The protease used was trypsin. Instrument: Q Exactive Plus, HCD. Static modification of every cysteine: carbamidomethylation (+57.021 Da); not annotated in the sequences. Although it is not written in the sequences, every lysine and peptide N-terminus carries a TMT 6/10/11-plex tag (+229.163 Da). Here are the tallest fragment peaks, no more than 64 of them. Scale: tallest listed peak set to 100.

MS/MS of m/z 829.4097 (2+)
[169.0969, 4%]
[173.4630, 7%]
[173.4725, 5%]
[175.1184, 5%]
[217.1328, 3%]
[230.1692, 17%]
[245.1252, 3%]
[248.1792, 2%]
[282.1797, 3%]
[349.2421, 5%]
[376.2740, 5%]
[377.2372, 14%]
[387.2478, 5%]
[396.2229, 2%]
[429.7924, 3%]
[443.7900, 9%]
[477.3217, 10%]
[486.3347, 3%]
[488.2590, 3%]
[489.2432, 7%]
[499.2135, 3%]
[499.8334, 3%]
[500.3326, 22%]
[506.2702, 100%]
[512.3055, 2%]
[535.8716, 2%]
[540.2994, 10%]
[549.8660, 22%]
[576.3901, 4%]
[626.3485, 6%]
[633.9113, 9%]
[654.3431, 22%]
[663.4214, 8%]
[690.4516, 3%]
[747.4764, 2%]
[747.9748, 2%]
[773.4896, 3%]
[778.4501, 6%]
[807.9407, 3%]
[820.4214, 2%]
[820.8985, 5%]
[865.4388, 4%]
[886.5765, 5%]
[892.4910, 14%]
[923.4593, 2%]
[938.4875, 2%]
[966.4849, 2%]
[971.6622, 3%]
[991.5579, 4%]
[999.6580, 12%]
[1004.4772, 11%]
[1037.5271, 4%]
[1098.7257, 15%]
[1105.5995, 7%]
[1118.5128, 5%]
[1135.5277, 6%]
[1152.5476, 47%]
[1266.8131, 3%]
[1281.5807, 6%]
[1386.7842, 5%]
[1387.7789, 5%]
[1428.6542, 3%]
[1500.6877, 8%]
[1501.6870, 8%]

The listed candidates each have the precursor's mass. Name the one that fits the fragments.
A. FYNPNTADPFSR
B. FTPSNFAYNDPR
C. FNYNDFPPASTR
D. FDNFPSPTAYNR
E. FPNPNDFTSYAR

Option A.

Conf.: 99%
Marked peaks: 175.1184 y1; 230.1692 whole tag; 245.1252 y2-NH3; 349.2421 a1; 377.2372 b1; 488.2590 y4-H2O; 489.2432 y4-NH3; 499.2135 int. PNTAD; 506.2702 y4; 512.3055 a2; 540.2994 b2; 626.3485 a3; 654.3431 b3; 820.8985 p-NH3 2+; 865.4388 b5; 938.4875 a6; 966.4849 b6; 1004.4772 y9; 1037.5271 b7; 1118.5128 y10; 1135.5277 b8-NH3; 1152.5476 b8; 1281.5807 y11
Another precursor seems to contribute: KGELLVPAINVNDSVTK (3+), giving 376.2740 y1; 477.3217 y2; 576.3901 y3; 663.4214 y4; 773.4896 b3; 778.4501 y5; 886.5765 b4; 892.4910 y6; 991.5579 y7; 999.6580 b5; 1098.7257 b6; 1105.5995 y8; 1266.8131 b8